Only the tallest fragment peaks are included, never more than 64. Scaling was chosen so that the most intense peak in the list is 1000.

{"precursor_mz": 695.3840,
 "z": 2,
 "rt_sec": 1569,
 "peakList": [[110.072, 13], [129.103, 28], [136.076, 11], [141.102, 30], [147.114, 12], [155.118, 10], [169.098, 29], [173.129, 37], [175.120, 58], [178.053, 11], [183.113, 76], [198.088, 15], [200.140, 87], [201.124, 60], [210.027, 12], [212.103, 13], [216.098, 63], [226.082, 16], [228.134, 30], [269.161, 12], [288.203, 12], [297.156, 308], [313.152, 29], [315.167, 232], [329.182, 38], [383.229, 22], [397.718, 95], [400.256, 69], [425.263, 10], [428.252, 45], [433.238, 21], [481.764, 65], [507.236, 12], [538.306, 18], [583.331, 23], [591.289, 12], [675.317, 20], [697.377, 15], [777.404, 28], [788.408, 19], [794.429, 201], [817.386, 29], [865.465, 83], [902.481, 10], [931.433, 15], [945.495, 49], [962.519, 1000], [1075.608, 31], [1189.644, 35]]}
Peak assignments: {"y1 +R": 175.120, "y2 +I": 288.203, "y3 +H": 425.263, "y5 +TG": 583.331, "y6 +N": 697.377, "y7 +P": 794.429, "y7(2+)": 397.718, "y8 +A": 865.465, "y8(2+)": 433.238, "y9 +P": 962.519, "y9(2+)": 481.764, "y10 +L": 1075.608, "y10(2+)": 538.306, "y11 +N": 1189.644, "b2 +VT": 201.124, "b3 +N": 315.167, "b4 +L": 428.252, "y7-NH3": 777.404, "y9-NH3": 945.495, "b2-H2O": 183.113, "b3-H2O": 297.156, "a2": 173.129, "a4": 400.256, "int. PA-CO": 141.102, "int. PA": 169.098, "int. TN-H2O": 198.088, "int. NL-CO": 200.140, "int. PN": 212.103, "int. TN": 216.098, "int. NL": 228.134, "int. PNT": 313.152, "int. TNL": 329.182, "int. PNTGH": 507.236, "H immonium": 110.072}
Sequence: VTNLPAPNTGHIR
Confidence: almost certain
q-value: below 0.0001
Protein match: Methylglutaconyl-CoA hydratase (FUG_LOCUS356046, A0A4E9EBS7)
Taxon: Gibberella zeae
Order not fixed by the main ion series: V1-T2, T9-G10

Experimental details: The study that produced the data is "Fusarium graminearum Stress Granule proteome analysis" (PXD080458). The sample comes from Fusarium graminearum. Sample conditions: extract: stress granule-enriched fraction. For digestion, trypsin was used. The instrument was Q Exactive.